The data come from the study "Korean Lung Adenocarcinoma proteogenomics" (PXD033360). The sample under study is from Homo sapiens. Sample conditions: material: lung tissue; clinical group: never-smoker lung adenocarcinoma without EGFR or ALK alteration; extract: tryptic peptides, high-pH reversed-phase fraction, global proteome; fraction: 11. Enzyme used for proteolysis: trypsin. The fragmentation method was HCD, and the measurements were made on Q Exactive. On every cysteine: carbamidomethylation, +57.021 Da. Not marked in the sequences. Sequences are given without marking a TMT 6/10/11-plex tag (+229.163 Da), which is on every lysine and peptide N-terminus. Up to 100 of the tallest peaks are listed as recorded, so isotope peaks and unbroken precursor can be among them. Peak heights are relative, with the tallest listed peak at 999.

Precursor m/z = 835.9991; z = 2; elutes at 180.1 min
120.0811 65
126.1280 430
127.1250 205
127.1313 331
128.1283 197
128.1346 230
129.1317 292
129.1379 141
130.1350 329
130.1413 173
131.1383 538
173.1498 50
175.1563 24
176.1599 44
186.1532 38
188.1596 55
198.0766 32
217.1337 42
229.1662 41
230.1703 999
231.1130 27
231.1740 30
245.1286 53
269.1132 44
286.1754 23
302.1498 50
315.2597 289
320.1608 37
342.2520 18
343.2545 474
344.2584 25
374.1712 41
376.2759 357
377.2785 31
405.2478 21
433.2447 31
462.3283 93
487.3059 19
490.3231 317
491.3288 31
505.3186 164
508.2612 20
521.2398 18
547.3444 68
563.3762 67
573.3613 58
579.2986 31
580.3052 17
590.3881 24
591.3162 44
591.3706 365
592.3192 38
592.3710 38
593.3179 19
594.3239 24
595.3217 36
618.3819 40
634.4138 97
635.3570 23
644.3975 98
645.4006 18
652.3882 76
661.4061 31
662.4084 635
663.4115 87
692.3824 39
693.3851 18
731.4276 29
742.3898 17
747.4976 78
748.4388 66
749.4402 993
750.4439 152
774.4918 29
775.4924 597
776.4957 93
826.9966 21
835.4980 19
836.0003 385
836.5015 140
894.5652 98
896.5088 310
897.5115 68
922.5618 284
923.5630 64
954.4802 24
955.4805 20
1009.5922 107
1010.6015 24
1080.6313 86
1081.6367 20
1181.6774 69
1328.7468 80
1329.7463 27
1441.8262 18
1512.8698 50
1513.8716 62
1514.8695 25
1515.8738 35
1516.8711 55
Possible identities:
  LFTALFPFEK (confidence 0.99)
PTMs: only the fixed ones
Molecular formula: C78[13C]8H129N13[15N]2O18
Theoretical neutral mass: 1669.9849 Da
Bond coverage: 9 of 9
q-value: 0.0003
From protein: Integrin alpha-M (ITGAM, P11215)
Precursor neutral mass: 1669.984 Da
Stretches of unproven order: none
Assigned peaks: 376.28 y(1); 505.32 y(2); 652.39 y(3); 749.44 y(4); 896.51 y(5); 1009.59 y(6); 1080.63 y(7); 1181.68 y(8); 1328.75 y(9); 343.25 b(1); 490.32 b(2); 591.37 b(3); 662.41 b(4); 775.49 b(5); 922.56 b(6); 487.31 y(2)-H2O; 635.36 y(3)-NH3; 731.43 y(4)-H2O; 573.36 b(3)-H2O; 644.40 b(4)-H2O; 315.26 a(1); 462.33 a(2); 563.38 a(3); 634.41 a(4); 747.50 a(5); 894.57 a(6); 827.00 prec-H2O^2; 836.00 prec^2; 217.13 internal FP-CO; 245.13 internal FP; 286.18 internal TAL; 302.15 internal FTA-H2O; 320.16 internal FTA; 374.17 internal PFE; 433.24 internal FTAL; 521.24 internal FPFE; 120.08 immonium F; 230.17 tag ion; 126.13 reporter ion; 127.13 reporter ion; 127.13 reporter ion; 128.13 reporter ion; 128.13 reporter ion; 129.13 reporter ion; 129.14 reporter ion; 130.14 reporter ion; 130.14 reporter ion; 131.14 reporter ion; 231.17 tag ion isotope; 344.26 b(1) isotope; 377.28 y(1) isotope; 491.33 b(2) isotope; 592.37 b(3) isotope; 645.40 b(4)-H2O isotope; 663.41 b(4) isotope; 750.44 y(4) isotope; 776.50 b(5) isotope; 836.50 prec^2 isotope; 897.51 y(5) isotope; 923.56 b(6) isotope; 1010.60 y(6) isotope; 1081.64 y(7) isotope; 1329.75 y(9) isotope
Likely co-fragmented peptide: YDAIFDSLSPVNGFLSGDK (3+), giving 508.26 b(2); 579.30 b(3); 692.38 b(4); 748.44 y(5); 954.48 b(6)